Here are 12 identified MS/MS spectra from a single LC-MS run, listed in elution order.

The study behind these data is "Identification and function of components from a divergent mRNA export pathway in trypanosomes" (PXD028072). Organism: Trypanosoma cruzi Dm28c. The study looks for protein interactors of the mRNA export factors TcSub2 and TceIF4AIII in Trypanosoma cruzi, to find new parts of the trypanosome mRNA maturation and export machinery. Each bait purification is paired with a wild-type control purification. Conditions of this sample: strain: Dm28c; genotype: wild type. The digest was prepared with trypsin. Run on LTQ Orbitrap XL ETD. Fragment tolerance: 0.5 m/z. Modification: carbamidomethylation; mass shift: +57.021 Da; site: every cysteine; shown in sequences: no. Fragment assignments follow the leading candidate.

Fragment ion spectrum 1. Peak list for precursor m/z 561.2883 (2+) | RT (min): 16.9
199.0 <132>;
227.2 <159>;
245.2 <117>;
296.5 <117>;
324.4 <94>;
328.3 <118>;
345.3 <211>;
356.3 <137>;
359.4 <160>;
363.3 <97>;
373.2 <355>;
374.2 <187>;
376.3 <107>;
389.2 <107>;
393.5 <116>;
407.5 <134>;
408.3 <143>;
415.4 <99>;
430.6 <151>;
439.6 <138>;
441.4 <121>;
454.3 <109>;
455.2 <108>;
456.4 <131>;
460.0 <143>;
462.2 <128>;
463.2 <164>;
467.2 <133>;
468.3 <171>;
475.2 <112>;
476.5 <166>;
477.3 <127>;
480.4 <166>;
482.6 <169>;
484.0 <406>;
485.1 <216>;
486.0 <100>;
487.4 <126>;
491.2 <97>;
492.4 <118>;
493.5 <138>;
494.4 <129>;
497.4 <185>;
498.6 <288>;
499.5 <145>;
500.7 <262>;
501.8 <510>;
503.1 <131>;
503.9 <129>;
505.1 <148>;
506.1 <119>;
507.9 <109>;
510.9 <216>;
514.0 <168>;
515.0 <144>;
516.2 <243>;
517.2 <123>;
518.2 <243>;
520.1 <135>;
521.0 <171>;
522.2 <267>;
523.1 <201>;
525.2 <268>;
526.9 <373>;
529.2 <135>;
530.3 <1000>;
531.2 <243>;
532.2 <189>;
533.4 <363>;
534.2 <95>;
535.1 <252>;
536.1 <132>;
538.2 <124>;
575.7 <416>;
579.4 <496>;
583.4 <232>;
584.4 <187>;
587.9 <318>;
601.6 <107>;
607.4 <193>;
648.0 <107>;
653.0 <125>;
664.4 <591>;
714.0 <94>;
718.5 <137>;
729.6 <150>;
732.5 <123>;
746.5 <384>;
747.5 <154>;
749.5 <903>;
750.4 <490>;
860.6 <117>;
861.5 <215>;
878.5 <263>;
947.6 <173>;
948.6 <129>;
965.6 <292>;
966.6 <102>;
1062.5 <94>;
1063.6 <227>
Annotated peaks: y(4) (456.4); y(6) +AH (664.4); b(6) (529.2); y(3) or b(4) (359.4); y(8) or b(9) (860.6); y(9) or b(10) (947.6)
Matches:
* SSSPVAHPPSR (highly likely)
Molecular formula: C47H76N16O16; Residues the ladder does not order: S1-V5, P8-R11

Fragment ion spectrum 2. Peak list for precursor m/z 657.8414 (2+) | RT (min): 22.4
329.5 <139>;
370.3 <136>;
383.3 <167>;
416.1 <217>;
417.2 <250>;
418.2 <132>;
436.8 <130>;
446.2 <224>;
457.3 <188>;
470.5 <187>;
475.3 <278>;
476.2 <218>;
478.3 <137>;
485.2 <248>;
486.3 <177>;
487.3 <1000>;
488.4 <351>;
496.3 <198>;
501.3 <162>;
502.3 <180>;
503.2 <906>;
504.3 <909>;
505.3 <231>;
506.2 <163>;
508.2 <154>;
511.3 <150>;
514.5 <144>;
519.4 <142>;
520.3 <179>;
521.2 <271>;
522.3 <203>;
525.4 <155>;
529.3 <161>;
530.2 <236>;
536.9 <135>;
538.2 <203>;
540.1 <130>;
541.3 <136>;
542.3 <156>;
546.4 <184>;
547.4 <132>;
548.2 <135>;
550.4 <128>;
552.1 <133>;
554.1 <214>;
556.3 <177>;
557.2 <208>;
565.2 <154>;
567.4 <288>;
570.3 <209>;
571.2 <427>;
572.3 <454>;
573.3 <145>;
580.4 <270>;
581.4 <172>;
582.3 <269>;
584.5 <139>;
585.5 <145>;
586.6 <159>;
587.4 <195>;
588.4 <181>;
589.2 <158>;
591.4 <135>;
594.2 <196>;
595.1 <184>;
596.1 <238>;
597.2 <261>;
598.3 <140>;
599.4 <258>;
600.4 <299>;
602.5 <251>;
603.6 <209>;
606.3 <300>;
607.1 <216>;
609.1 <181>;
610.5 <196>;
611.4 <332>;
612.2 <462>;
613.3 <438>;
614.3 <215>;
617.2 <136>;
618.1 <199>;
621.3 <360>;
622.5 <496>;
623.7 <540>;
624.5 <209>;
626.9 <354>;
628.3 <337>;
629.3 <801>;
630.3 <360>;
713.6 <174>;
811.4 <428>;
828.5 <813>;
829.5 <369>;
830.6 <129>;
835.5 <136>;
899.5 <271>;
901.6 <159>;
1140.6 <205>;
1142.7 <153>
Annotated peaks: y(3) +IQR (416.1); y(4) +A (487.3); y(5) +D (602.5); y(8) +VAE (901.6); b(7) (828.5); b(8) +A (899.5); b(10) +IQ (1140.6); b(4)-NH3 (496.3); b(5)-NH3 (567.4); y(4) M+1 (488.4); b(7) M+1 (829.5)
Matches:
* RQEVAEDAIQR (highly likely)
Molecular formula: C53H91N19O20; Residues the ladder does not order: R1-E3, V4-E6, I9-Q10

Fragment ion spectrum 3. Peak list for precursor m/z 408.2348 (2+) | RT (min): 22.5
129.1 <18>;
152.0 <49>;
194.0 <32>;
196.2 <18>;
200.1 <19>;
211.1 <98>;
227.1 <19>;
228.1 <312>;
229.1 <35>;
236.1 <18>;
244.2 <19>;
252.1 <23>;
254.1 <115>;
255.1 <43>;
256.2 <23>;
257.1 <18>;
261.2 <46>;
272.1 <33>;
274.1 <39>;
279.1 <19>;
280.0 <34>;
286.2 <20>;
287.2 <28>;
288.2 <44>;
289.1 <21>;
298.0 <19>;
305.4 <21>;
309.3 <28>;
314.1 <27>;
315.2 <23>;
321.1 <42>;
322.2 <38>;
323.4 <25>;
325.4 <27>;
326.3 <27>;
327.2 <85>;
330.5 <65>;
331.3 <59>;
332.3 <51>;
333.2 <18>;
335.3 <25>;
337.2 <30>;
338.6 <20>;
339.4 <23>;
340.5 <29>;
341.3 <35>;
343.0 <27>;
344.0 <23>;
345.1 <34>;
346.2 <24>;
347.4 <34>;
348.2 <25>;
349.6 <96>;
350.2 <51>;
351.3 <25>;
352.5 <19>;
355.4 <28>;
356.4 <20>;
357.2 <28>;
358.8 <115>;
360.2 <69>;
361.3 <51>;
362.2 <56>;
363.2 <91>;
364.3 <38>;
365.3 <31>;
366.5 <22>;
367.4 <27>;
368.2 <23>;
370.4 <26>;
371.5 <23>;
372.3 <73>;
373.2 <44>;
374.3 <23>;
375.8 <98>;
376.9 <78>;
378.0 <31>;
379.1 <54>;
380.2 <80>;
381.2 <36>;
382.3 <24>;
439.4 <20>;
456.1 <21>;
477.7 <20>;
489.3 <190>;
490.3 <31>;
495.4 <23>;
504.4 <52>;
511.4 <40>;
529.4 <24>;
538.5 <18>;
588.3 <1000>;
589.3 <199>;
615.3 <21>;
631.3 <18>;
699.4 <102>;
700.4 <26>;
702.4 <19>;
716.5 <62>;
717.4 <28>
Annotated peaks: y(3) +GGK (261.2); y(5) +EV (489.3); y(6) +V (588.3); y(7)^2+ +Q (358.8); b(2) +VQ (228.1); b(3) +V (327.2); y(7)-NH3 (699.4); b(2)-NH3 (211.1); y(5) M+1 (490.3); y(6) M+1 (589.3); y(7)-NH3 M+1 (700.4)
Matches:
* VQVEVGGK (almost certain)
Molecular formula: C35H62N10O12; Residues the ladder does not order: E4-V5, G6-K8

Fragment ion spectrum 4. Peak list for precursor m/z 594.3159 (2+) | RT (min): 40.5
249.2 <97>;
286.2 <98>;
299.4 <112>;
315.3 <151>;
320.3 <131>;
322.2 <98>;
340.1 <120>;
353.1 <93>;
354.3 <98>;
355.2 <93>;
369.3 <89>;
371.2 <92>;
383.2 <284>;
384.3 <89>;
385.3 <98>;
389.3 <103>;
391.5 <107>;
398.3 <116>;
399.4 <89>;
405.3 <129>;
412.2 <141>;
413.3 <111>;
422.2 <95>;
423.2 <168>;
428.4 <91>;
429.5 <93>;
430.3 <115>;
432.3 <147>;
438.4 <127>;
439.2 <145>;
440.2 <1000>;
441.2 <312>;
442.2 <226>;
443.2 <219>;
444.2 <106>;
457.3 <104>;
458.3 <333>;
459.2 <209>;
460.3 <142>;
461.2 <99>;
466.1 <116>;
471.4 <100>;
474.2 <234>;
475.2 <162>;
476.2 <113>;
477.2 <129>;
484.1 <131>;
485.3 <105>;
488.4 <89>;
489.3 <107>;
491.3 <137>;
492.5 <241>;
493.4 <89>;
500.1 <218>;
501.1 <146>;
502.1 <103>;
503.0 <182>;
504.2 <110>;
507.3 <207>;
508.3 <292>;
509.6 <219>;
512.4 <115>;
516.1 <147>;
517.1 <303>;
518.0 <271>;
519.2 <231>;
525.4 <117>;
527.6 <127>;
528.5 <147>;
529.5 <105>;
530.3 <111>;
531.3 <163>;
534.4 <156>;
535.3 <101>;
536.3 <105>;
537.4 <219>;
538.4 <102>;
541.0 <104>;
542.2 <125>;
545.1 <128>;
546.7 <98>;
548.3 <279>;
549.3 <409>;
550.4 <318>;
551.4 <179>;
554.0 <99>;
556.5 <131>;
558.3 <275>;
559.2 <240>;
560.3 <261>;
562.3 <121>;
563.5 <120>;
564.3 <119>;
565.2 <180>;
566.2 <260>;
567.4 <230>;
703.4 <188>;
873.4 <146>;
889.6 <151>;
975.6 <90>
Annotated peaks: y(3) +APK (315.3); y(5) +LQ (556.5); y(6) +M[Oxidation] (703.4); y(7) +W (889.6); b(7) (873.4); a(4) (457.3)
Matches:
* VAQWM[Oxidation]LQAPK (highly likely)
Molecular formula: C54H86N14O14S; Residues the ladder does not order: V1-Q3, L6-Q7, A8-K10

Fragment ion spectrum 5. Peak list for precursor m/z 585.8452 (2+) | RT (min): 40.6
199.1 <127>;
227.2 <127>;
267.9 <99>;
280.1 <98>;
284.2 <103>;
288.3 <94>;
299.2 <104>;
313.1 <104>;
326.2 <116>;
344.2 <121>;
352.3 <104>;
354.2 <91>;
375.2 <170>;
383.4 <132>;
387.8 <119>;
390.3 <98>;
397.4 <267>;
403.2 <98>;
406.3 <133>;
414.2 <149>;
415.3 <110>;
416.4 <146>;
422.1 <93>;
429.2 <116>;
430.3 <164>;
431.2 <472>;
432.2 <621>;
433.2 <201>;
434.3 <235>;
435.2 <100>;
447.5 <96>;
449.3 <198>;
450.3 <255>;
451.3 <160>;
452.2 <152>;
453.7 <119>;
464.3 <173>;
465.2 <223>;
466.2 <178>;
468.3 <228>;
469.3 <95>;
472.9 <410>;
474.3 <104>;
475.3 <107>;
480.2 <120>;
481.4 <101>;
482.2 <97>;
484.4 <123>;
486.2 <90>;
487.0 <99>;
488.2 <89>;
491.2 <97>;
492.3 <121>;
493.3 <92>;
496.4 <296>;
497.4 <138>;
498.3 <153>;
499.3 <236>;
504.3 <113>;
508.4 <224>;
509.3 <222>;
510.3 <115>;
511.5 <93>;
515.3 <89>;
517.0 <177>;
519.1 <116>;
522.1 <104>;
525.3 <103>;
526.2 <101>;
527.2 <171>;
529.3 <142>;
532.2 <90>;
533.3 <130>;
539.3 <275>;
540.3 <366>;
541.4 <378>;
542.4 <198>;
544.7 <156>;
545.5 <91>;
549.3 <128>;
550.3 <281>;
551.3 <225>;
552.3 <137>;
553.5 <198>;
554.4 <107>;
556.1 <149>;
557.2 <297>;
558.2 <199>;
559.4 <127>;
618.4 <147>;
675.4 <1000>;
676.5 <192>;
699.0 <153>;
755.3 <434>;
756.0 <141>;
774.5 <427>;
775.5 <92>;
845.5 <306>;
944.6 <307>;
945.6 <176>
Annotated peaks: y(3) +VTR (375.2); y(4) +E (504.3); y(5) +N (618.4); y(6) +G (675.4); y(7) +V (774.5); y(8) +A (845.5); y(9) +V (944.6); y(9)^2+ (472.9); b(2) +IL (227.2); b(4) +VA (397.4); b(5) +V (496.4); b(6) +G (553.5); y(6) M+1 (676.5); y(7) M+1 (775.5); y(9) M+1 (945.6)
Matches:
* ILVAVGNEVTR (almost certain)
Molecular formula: C51H91N15O16; Residues the ladder does not order: V9-R11

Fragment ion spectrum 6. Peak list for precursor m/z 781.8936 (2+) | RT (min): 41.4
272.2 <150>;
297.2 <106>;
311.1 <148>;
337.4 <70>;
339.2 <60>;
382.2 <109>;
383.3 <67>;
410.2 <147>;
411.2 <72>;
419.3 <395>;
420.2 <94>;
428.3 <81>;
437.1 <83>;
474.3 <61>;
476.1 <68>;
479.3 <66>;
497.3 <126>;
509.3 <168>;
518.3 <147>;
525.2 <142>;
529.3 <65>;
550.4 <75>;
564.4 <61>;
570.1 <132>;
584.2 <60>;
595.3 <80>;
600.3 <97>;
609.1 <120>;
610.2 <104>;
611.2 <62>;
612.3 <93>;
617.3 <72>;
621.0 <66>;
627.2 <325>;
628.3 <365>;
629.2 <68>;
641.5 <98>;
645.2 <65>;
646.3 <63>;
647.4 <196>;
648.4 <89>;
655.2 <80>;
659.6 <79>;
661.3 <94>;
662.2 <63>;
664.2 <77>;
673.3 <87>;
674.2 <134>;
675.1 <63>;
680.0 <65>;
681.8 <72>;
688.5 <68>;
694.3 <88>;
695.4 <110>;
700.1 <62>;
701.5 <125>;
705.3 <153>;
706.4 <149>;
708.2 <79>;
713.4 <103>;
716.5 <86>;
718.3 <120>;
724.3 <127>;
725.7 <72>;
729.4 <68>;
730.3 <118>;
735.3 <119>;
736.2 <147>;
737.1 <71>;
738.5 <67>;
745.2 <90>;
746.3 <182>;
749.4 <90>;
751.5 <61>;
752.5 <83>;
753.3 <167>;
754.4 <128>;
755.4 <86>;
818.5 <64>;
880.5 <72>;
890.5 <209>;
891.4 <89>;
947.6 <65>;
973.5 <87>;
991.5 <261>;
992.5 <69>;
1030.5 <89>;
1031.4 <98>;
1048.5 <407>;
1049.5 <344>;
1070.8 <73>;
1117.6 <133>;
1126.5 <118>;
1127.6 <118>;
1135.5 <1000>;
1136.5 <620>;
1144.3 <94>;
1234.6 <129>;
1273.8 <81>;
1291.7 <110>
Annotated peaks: y(2) +PR (272.2); y(3) +F (419.3); y(4) +V (518.3); y(5) +E (647.4); y(7) +NE (890.5); y(8) +T (991.5); y(9) +G (1048.5); y(10) +S (1135.5); y(11) +V (1234.6); b(5) (428.3); b(8) +SGT (673.3); b(13) (1291.7); y(8)-H2O (973.5); y(9)-H2O (1030.5); b(4)-H2O (311.1); b(5)-H2O (410.2); b(6)-H2O (497.3); b(12)-H2O (1126.5); y(3) M+1 (420.2); y(5) M+1 (648.4); y(7) M+1 (891.4); y(8) M+1 (992.5); y(9) M+1 (1049.5); y(10) M+1 (1136.5)
Matches:
* LGGTVSGTNEEVFPR (almost certain)
Molecular formula: C67H107N19O24; Residues the ladder does not order: L1-T4, N9-E10, P14-R15

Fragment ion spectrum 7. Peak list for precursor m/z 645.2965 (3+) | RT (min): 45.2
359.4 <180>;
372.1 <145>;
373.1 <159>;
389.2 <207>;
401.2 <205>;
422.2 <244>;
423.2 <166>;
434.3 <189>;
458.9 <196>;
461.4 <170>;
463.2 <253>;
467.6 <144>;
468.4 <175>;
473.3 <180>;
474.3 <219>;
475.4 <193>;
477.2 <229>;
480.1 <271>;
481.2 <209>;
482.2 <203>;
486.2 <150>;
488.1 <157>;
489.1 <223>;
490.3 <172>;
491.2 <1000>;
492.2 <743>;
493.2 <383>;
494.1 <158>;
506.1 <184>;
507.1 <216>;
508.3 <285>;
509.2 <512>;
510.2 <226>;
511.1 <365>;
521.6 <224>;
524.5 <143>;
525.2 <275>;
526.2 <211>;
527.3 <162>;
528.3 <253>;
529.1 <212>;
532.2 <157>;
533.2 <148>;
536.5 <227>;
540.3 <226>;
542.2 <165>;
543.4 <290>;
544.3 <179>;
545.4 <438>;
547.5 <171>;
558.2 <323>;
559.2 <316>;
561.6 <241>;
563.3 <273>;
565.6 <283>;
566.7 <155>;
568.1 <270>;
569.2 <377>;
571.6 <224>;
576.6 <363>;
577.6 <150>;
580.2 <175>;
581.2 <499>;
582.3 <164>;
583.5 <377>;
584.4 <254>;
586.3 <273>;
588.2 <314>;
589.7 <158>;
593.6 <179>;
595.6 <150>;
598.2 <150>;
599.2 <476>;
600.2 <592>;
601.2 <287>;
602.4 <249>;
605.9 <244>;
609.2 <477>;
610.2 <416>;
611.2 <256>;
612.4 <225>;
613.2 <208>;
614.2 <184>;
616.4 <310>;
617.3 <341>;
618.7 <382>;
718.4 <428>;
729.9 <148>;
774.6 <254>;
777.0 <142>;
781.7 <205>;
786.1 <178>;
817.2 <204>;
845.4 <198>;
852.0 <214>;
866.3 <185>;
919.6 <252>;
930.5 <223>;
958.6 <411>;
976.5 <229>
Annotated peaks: y(6) (718.4); y(9) +GGS (919.6); y(10) +G (976.5); y(11)^2+ +I (545.4); y(12)^2+ +A (581.2); b(8) (845.4); b(9) +I (958.6); b(10)^2+ +G (508.3); b(12)^2+ +GG (565.6); b(13)^2+ +S (609.2)
Matches:
* NACDSIIAIGGGSPQDCAK (highly likely)
Molecular formula: C77H128N24O30S2; Residues the ladder does not order: N1-I7, P14-K19

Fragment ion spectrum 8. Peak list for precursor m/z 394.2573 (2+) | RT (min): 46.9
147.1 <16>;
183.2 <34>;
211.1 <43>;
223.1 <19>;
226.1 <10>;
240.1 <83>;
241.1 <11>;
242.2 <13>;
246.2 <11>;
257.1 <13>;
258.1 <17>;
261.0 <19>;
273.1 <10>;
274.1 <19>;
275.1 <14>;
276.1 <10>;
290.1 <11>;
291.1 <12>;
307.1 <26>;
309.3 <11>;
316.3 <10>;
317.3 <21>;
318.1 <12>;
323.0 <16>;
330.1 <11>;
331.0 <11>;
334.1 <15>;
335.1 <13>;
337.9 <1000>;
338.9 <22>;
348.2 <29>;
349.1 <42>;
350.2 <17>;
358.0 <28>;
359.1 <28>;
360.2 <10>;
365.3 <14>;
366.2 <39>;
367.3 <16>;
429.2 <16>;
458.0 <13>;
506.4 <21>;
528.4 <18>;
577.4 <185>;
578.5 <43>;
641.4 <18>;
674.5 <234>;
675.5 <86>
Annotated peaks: y(3) +LVK (359.1); y(4) +F (506.4); y(5) +A (577.4); y(6) +P (674.5); y(6)^2+ (337.9); b(2) +LP (211.1); a(2) (183.2); y(5) M+1 (578.5); y(6) M+1 (675.5)
Matches:
* LPAFLVK (almost certain)
Molecular formula: C40H66N8O8; Residues the ladder does not order: L5-K7

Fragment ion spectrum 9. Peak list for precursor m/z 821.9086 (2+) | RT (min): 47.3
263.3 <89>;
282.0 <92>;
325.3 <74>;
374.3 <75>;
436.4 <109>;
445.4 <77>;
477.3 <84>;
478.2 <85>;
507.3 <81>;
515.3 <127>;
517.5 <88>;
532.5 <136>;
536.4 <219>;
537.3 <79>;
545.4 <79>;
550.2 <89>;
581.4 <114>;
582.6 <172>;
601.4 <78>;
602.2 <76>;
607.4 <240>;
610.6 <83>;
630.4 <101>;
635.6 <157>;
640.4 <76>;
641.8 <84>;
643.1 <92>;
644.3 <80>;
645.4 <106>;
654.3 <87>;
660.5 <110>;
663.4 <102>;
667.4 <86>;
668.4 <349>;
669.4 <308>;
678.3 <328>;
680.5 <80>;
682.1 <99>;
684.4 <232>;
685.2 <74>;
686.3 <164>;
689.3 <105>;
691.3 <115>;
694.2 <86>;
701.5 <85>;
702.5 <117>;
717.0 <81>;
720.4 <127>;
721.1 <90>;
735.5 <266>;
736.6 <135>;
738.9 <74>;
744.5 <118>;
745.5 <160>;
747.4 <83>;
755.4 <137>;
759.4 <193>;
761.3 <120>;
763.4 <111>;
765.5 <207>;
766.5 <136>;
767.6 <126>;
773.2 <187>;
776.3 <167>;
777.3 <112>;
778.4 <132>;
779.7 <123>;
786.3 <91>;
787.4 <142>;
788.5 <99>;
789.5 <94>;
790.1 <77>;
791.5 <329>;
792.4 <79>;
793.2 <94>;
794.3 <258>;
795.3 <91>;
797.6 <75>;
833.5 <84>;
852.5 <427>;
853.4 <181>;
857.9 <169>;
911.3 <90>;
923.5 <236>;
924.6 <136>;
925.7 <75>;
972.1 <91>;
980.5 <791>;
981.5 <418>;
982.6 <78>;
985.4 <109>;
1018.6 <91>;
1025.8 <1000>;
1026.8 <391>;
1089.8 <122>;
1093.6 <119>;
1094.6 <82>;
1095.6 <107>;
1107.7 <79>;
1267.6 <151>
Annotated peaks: y(4) (536.4); y(5) +A (607.4); y(6) +A (678.3); y(7) +S (765.5); y(8) +S (852.5); y(9) +A (923.5); y(10) +G (980.5); y(11) +L (1093.6); y(13) +SS (1267.6); b(2) +YV (263.3); b(6) (663.4); b(7) +G (720.4); b(8) +A (791.5); b(12) (1107.7); y(7)-H2O (747.4); b(4)-H2O (445.4); b(6)-H2O (645.4); b(7)-H2O (702.5); b(11)-H2O (1018.6); y(4) M+1 (537.3); b(8) M+1 (792.4); y(8) M+1 (853.4); y(9) M+1 (924.6); y(10) M+1 (981.5); y(11) M+1 (1094.6)
Matches:
* YVLSSLGASSAAETMR (almost certain)
Molecular formula: C69H115N19O25S; Residues the ladder does not order: Y1-V2, E13-R16

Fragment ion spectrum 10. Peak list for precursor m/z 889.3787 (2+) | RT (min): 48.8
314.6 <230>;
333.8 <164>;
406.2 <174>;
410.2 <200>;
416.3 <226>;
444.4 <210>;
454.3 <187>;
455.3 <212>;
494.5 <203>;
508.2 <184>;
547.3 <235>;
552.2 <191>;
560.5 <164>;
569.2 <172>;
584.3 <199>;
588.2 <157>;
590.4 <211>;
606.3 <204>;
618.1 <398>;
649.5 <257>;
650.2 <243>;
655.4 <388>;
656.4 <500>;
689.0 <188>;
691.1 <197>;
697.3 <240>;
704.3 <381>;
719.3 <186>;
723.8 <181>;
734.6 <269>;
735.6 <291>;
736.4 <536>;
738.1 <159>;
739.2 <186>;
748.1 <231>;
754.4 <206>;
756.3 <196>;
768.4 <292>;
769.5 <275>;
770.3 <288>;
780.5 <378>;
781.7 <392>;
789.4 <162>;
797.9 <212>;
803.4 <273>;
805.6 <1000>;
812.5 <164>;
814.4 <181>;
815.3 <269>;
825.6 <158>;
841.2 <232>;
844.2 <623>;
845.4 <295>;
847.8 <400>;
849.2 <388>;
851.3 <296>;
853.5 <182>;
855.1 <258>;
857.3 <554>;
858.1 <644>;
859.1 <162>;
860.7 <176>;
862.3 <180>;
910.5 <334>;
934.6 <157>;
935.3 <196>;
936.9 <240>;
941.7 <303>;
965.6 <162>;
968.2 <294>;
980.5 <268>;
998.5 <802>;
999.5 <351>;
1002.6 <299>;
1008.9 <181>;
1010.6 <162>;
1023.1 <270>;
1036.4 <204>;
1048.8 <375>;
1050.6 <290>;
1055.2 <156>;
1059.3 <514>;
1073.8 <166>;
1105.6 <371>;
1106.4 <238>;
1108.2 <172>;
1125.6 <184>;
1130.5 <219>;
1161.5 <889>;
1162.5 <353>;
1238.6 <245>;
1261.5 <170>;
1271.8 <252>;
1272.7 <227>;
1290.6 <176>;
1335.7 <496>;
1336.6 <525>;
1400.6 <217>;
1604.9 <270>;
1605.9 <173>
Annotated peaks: y(4) (508.2); y(5) +M[Oxidation] (655.4); y(6) +L (768.4); y(8) +ET (998.5); y(9) +Y (1161.5); y(10) +E (1290.6); b(6) (780.5); b(8) +ET (1010.6); y(8)-H2O (980.5); b(9)-H2O (1105.6); y(8) M+1 (999.5); b(9)-H2O M+1 (1106.4); y(9) M+1 (1162.5)
Matches:
* MDLQEYETLM[Oxidation]EGM[Oxidation]R (highly likely)
Molecular formula: C72H116N18O28S3; Residues the ladder does not order: M1-Q4, E7-T8, E11-R14

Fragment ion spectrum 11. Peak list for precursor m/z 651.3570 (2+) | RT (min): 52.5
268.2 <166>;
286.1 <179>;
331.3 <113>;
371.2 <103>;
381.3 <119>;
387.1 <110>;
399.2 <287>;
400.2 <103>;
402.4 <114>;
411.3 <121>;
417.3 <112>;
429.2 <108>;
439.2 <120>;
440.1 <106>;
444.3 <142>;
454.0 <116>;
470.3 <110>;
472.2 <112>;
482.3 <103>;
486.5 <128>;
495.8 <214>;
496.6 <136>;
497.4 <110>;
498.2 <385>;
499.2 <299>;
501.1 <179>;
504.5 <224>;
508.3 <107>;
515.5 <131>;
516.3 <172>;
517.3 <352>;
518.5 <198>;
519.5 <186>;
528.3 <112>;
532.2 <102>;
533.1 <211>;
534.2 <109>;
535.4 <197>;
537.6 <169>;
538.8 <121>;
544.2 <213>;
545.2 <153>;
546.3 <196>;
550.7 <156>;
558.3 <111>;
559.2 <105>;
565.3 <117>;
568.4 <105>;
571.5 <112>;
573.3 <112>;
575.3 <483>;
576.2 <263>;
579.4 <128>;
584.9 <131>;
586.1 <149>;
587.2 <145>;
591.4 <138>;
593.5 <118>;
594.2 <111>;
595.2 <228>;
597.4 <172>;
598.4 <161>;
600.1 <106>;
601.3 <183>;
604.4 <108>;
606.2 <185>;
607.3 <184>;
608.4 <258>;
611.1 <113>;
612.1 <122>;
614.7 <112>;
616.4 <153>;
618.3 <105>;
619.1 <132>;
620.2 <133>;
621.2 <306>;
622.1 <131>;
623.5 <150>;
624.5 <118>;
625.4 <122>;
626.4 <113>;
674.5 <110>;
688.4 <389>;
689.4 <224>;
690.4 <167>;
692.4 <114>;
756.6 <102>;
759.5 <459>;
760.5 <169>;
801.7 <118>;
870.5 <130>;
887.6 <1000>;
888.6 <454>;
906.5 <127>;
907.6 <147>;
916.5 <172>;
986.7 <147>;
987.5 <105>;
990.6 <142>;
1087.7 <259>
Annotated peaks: y(4) (504.5); y(5) +A (575.3); y(6) +L (688.4); y(9) +ANI (986.7); b(4) (387.1); b(6)-NH3 (597.4); y(6) M+1 (689.4); y(9) M+1 (987.5)
Matches:
* TTIANILAEEAR (highly likely)
Molecular formula: C55H96N16O20; Residues the ladder does not order: T1-I3, N5-I6, E9-R12

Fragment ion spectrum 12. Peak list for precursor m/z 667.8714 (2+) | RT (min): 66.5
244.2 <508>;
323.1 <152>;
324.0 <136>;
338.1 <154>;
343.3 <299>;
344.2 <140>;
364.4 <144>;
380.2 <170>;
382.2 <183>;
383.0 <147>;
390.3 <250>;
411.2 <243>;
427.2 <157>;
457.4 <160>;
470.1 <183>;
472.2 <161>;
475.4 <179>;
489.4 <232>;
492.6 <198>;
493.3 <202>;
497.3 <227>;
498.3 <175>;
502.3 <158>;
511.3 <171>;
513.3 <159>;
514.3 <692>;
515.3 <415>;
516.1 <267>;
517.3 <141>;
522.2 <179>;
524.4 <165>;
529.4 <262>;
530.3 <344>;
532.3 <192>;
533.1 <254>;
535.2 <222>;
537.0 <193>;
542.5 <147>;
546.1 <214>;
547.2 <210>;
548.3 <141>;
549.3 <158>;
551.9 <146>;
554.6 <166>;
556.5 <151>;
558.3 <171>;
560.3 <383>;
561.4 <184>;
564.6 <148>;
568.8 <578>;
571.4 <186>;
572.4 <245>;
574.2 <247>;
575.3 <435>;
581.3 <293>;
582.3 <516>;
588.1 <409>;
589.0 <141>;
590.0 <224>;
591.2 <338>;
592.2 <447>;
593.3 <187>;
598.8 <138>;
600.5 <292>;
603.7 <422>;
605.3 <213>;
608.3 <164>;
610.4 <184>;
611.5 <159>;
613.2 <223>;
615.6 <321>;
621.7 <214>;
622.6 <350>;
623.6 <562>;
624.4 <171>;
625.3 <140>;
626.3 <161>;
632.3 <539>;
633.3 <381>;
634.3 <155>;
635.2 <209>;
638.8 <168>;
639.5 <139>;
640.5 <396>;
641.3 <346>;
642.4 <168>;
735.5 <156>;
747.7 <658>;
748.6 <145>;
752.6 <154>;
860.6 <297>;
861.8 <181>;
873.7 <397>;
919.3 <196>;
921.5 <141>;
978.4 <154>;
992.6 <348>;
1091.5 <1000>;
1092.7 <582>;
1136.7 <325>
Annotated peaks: y(2) +PK (244.2); y(3) +V (343.3); y(5) +DA (529.4); y(6) +A (600.5); y(7) +F (747.7); y(8) +L (860.6); y(10) +FE (1136.7); y(10)^2+ (568.8); b(4) (475.4); b(6) +LF (735.5); b(8) +AD (921.5); b(9) +A (992.6); b(10) +V (1091.5); y(5)-H2O (511.3); b(4)-H2O (457.4); y(7) M+1 (748.6); y(8) M+1 (861.8); b(10) M+1 (1092.7)
Matches:
* VVFELFADAVPK (almost certain)
Molecular formula: C65H99N13O17; Residues the ladder does not order: F3-E4, P11-K12